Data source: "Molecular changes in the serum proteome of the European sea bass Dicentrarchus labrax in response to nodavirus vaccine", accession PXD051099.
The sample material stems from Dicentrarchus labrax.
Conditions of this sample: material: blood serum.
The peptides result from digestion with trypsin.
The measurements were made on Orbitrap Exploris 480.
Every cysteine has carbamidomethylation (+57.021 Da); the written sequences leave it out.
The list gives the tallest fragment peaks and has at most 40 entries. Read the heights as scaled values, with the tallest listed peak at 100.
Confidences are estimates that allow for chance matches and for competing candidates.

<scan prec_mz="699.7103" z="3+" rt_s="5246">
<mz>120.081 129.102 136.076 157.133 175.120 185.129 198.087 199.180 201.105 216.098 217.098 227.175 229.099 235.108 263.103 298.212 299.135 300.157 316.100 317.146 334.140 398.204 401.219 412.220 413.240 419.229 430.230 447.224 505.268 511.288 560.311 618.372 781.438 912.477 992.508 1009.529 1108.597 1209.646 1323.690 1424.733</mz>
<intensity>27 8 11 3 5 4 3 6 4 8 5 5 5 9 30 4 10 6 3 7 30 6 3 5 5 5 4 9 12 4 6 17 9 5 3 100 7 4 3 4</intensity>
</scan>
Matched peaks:
| m/z | ion |
|---|---|
| 175.120 | y1 |
| 618.372 | y5 |
| 781.438 | y6 |
| 912.477 | y7 |
| 1009.529 | y8 |
| 505.268 | y8++ |
| 1108.597 | y9 |
| 1209.646 | y10 |
| 1323.690 | y11 |
| 1424.733 | y12 |
| 263.103 | b2 |
| 334.140 | b3 |
| 447.224 | b4 |
| 560.311 | b5 |
| 992.508 | y8-NH3 |
| 235.108 | a2 |
| 419.229 | a4 |
| 157.133 | int. AL-CO |
| 185.129 | int. AL |
| 198.087 | int. TN-H2O |
| 199.180 | int. LL-CO |
| 201.105 | int. PM-CO |
| 216.098 | int. TN |
| 227.175 | int. LL |
| 229.099 | int. PM |
| 298.212 | int. ALL |
| 299.135 | int. TNT-H2O |
| 300.157 | int. DAL |
| 317.146 | int. TNT |
| 412.220 | int. NTVP |
| 413.240 | int. DALL |
| 430.230 | int. ITNT |
| 120.081 | immonium F |
| 136.076 | immonium Y |
Peptide matches: {"FDALLITNTVPMYPAFKR": "99%"}
PTMs: none | Monoisotopic mass: 2096.1129 Da | Intensity explained: 93% | Bond coverage: 13 of 17 | Precursor neutral mass: 2096.109 Da | Order taken from the database: F1-D2, P14-K17